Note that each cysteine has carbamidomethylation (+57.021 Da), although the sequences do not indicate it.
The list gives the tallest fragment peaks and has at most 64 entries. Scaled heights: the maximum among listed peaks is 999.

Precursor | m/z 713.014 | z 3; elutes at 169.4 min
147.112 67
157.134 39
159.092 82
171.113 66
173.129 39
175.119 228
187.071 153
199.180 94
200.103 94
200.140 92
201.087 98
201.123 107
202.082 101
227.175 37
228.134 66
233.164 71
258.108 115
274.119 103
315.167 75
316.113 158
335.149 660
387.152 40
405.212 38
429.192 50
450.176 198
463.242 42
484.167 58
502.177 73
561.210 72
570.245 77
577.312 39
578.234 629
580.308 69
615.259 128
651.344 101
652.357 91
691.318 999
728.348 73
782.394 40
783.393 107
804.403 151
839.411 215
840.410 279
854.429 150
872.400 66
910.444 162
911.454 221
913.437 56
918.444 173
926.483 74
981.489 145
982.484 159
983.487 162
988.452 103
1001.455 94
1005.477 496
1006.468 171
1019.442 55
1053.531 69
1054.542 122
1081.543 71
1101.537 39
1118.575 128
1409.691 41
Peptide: ADAEDLLGSFLSNILQDCR
Match confidence: 99%
Mods: only the fixed ones
Monoisotopic mass: 2136.0157 Da
Share of listed intensity explained: 63%
From protein: MMS19 nucleotide excision repair protein homolog (Mms19, Q9D071)
Taxon: Mus musculus
Order taken from the database: A1-D2, G8-S9, F10-L11
What each peak is:
147.112 67 ?
157.134 39 ?
159.092 82 ?
171.113 66 int. LG
173.129 39 int. LS-CO
175.119 228 y1+
187.071 153 b2+
199.180 94 int. LL-CO
200.103 94 ?
200.140 92 int. NI-CO
201.087 98 int. AE
201.123 107 int. LS
202.082 101 int. SN
227.175 37 int. LL
228.134 66 int. NI
233.164 71 ?
258.108 115 b3+
274.119 103 ?
315.167 75 int. LSN
316.113 158 int. DAE
335.149 660 y2+
387.152 40 b4+
405.212 38 int. LGSF
429.192 50 ?
450.176 198 y3+
463.242 42 ?
484.167 58 b5-H2O+
502.177 73 b5+
561.210 72 y4-NH3+
570.245 77 ?
577.312 39 ?
578.234 629 y4+
580.308 69 ?
615.259 128 b6+
651.344 101 ?
652.357 91 ?
691.318 999 y5+
728.348 73 b7+
782.394 40 ?
783.393 107 ?
804.403 151 y6+
839.411 215 ?
840.410 279 ?
854.429 150 ?
872.400 66 b9+
910.444 162 ?
911.454 221 ?
913.437 56 ?
918.444 173 y7+
926.483 74 ?
981.489 145 ?
982.484 159 ?
983.487 162 ?
988.452 103 y8-NH3+
1001.455 94 b10-H2O+
1005.477 496 y8+
1006.468 171 ?
1019.442 55 ?
1053.531 69 ?
1054.542 122 ?
1081.543 71 ?
1101.537 39 y9-NH3+
1118.575 128 ?
1409.691 41 y12+

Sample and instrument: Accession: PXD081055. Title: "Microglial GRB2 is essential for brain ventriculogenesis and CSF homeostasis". The sample material stems from Mus musculus. Sample conditions: material: whole brain; genotype: microglia-specific Grb2 knockout (Cx3cr1-Cre Grb2 fl/fl); health: hydrocephalus. Digested with trypsin. The peptide ions were fragmented by HCD; the mass spectrometer was Q Exactive Plus.